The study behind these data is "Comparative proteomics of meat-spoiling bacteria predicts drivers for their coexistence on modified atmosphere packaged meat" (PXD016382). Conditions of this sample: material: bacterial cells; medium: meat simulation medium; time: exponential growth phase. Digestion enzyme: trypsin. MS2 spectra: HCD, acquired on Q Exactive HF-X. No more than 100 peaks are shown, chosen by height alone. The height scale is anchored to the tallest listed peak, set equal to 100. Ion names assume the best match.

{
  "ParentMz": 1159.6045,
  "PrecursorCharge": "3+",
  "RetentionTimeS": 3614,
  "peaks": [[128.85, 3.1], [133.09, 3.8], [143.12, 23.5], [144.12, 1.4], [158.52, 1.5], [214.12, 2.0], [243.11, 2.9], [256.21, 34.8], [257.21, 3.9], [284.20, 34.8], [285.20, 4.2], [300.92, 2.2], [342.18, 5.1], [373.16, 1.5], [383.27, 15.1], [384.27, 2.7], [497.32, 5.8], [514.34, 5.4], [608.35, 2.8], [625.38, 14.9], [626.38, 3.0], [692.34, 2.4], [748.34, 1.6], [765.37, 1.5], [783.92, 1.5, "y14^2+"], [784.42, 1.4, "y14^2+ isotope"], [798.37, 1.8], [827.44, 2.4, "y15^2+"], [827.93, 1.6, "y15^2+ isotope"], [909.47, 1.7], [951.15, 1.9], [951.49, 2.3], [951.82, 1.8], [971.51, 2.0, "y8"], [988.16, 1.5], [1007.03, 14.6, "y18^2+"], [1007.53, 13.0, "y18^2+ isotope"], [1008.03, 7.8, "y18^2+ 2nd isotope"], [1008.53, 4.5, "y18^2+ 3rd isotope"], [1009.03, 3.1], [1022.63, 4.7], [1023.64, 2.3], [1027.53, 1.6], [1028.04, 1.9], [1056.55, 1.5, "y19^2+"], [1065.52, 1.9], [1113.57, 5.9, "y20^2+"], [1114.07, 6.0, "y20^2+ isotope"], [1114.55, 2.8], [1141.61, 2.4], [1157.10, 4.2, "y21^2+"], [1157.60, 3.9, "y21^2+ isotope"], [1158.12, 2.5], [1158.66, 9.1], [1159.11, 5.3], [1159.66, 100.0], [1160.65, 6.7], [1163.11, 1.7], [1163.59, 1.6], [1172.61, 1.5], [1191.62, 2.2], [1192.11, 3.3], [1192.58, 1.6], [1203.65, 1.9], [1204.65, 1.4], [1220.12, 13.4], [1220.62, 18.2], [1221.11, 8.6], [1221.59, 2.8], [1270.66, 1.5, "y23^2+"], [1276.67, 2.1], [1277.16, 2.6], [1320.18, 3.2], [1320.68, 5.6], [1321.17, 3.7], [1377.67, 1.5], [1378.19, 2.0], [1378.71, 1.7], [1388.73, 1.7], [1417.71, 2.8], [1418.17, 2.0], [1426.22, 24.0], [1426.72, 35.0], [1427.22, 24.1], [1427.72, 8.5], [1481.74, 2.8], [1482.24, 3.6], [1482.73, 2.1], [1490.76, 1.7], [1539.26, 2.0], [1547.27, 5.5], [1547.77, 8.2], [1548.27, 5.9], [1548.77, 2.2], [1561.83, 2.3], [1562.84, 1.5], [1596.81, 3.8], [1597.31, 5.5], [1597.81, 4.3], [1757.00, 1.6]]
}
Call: EAAKEFNFNISNVPVYSPNAIAEHSMIQLSR (70%)
Neutral mass: 3475.792 Da